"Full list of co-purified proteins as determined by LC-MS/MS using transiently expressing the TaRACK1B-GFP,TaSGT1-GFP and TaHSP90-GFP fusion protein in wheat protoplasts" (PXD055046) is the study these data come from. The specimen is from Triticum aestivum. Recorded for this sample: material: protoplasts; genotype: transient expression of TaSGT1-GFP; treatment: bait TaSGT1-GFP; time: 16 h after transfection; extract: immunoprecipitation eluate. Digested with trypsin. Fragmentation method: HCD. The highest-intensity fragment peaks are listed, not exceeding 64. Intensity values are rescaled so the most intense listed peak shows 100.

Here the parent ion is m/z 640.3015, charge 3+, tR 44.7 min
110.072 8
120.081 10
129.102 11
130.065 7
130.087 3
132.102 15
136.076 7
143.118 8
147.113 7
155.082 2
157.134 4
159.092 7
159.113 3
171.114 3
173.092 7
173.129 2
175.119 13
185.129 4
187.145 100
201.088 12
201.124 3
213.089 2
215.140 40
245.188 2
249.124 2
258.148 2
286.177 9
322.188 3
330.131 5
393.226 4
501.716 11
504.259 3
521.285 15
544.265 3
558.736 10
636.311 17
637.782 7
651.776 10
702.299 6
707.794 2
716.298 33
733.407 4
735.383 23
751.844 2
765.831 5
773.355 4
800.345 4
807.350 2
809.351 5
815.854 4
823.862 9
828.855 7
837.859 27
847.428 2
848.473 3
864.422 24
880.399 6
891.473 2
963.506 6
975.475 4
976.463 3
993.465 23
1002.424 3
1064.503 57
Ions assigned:
- 132.102: y1 +L
- 245.188: y2 +I
- 773.355: b6
- 1002.424: b8 +ND
- 501.716: b8^2
- 558.736: b9^2 +N
- 651.776: b10^2 +W
- 716.298: b11^2 +E
- 765.831: b12^2 +V
- 809.351: b13^2 +S
- 837.859: b14^2 +G
- 800.345: b13-18^2
- 828.855: b14-18^2
- 159.092: immonium W
Interpretation: TRRDEDNDNWEVSGIL - 99%
PTMs: none
Elemental formula: C79H123N25O31
Theoretical neutral mass: 1917.8817 Da
Error: +0.5 ppm
Backbone bonds with an ion: 9 of 15
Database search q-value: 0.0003